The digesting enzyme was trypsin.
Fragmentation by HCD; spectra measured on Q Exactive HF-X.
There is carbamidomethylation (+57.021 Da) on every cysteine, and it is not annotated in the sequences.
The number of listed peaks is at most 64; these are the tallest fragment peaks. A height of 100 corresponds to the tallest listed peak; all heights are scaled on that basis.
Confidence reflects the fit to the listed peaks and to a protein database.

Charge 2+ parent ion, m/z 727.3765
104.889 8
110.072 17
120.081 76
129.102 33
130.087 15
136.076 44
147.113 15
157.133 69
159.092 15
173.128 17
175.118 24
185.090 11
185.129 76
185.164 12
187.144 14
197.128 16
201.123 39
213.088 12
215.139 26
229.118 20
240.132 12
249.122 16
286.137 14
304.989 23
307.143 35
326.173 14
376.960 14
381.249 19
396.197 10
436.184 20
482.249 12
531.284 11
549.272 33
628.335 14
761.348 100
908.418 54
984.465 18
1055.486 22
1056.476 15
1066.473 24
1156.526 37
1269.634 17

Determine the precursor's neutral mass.
1452.738 Da, the result of (m/z minus 1.00728) times 2.

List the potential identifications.
#1 AIITFFPDIECK (99%)

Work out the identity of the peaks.
y_6 761.348, b_2 185.129, immonium F 120.081, a_2 157.133, y_7 908.418, int DI-CO 201.123, y_9 1156.526, y_2 307.143, y_1-H2O 129.102, y_4 549.272, int IT 215.139, y_8 1055.486, y_3 436.184, int DI 229.118, b_4-H2O 381.249, y_10 1269.634, int IT-H2O 197.128, int TF 249.122, y_1-NH3 130.087, y_1 147.113, int IT-CO 187.144, int PDI 326.173, int PD 213.088, int PD-CO 185.090

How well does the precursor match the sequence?
The expected m/z is 727.3734, making the error +4.2 ppm.

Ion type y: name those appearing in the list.
y1, y2, y3, y4, y6, y7, y8, y9 and y10.

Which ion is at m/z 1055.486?
You are looking at y_8 at m/z 1055.486, which corresponds to the last 8 residues (FFPDIECK), charge 1+.